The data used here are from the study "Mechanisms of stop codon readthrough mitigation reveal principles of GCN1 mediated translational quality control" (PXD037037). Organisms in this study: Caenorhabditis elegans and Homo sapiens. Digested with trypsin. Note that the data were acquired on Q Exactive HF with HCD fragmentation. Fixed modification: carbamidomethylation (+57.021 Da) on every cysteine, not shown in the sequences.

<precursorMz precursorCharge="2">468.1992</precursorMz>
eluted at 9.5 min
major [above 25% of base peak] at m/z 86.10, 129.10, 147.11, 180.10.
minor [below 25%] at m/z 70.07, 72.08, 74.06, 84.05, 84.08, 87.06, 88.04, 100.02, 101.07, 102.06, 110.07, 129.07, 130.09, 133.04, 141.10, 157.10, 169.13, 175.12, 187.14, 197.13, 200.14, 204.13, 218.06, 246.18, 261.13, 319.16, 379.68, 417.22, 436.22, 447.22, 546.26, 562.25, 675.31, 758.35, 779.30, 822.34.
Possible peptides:
1. GVGCDGADGK (0.99)
Elemental formula: C35H58N12O16S
Theoretical neutral mass: 934.3814 Da
Error: +2.6 ppm
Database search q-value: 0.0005
Source protein: Cell death abnormality protein 1 (ced-1, Q9XWD6)
Taxon: Caenorhabditis elegans
Precursor neutral mass: 934.384 Da
Residues whose order the peaks leave open: G1-V2, G3-C4, G6-A7
Assignments: 72.08 = Imm-V | 84.08 = Imm-K-NH3 | 88.04 = Imm-D | 101.07 = internal GA-CO | 129.07 = internal GA | 129.10 = a_2 | 130.09 = y_1-NH3 | 133.04 = Imm-C(cam) | 147.11 = y_1 | 157.10 = b_2 | 204.13 = y_2 | 218.06 = internal GC | 319.16 = y_3 | 447.22 = y_5 | 562.25 = y_6 | 779.30 = y_8